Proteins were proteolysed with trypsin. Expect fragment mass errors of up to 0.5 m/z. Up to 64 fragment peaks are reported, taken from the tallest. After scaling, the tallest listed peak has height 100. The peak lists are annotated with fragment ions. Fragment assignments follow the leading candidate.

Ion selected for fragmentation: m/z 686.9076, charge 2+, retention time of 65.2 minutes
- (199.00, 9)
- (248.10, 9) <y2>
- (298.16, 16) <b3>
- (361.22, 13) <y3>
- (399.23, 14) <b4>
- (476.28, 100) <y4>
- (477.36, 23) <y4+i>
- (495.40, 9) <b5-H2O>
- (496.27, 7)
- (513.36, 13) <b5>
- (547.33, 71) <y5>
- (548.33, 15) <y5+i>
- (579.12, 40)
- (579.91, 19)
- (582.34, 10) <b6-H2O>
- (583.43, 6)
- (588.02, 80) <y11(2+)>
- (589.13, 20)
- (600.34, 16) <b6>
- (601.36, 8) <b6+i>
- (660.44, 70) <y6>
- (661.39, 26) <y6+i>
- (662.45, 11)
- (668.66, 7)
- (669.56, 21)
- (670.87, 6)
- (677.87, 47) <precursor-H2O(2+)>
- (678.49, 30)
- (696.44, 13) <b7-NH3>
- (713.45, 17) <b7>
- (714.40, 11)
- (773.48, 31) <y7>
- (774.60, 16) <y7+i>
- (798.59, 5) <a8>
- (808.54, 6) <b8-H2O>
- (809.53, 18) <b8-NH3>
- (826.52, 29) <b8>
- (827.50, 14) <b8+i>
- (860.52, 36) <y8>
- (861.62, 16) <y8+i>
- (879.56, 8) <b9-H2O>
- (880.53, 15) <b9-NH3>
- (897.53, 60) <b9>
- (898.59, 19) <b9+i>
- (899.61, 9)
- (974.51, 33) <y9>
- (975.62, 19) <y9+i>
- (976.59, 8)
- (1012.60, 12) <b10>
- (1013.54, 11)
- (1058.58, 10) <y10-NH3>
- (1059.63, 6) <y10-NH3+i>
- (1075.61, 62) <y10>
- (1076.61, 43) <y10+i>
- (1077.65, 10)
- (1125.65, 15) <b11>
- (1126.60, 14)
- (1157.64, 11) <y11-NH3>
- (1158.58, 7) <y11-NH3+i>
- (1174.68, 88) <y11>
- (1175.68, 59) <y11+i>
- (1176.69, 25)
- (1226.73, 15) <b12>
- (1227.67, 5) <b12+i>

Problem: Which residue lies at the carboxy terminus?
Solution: Lysine (K)

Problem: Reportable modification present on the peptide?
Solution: Modifications to report: none.

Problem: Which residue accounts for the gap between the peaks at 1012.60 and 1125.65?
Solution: The separation is 113.05, consistent with leucine or isoleucine (L/I) at residue mass 113.08.

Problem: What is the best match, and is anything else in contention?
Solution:
1. VVVTNSILADITK (99%)

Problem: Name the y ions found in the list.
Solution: y2, y3, y4, y5, y6, y7, y8, y9, y10 and y11.

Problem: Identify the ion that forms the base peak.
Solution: The ion observed at m/z 476.28 is y4. It represents the last 4 residues (DITK), charge 1+.

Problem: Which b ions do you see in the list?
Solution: b3, b4, b5, b6, b7, b8, b9, b10, b11 and b12.